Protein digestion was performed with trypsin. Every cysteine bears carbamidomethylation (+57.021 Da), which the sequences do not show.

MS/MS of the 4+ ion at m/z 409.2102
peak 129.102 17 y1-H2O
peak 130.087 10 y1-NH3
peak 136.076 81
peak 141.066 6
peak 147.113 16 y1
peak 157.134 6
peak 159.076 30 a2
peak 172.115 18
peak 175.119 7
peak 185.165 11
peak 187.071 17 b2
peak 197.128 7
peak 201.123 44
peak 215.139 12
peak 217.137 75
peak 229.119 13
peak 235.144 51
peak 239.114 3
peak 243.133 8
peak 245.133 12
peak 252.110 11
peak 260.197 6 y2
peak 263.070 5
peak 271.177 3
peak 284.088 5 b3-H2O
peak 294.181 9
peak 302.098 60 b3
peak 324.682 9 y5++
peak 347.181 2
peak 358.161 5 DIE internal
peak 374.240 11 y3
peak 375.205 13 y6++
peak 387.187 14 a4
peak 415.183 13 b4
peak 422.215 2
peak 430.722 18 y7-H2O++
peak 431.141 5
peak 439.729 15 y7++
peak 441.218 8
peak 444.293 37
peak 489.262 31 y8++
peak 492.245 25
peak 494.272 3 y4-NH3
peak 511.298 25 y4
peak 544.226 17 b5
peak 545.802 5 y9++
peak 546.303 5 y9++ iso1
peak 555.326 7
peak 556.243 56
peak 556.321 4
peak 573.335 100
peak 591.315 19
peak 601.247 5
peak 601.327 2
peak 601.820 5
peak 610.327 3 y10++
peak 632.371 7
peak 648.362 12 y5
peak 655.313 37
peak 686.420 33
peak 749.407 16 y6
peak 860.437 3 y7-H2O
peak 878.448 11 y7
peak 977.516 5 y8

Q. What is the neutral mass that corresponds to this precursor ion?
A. In daltons, 1632.812, from (m/z − 1.00728) × 4.

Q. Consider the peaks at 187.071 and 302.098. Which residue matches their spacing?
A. The gap amounts to 115.027; the matching residue is aspartate (D) at residue mass 115.027.

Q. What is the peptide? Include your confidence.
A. DADIEIVETHHNLK (confidence 0.99)

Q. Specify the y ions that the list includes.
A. y1, y2, y3, y4, y5, y6, y7, y8, y9 and y10.

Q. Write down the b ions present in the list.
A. b2, b3, b4 and b5.

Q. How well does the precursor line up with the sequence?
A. Computed m/z 409.2100, giving +0.6 ppm error.

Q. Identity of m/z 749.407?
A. The peak at m/z 749.407 comes from y6, that is, the last 6 residues (THHNLK), charge 1+.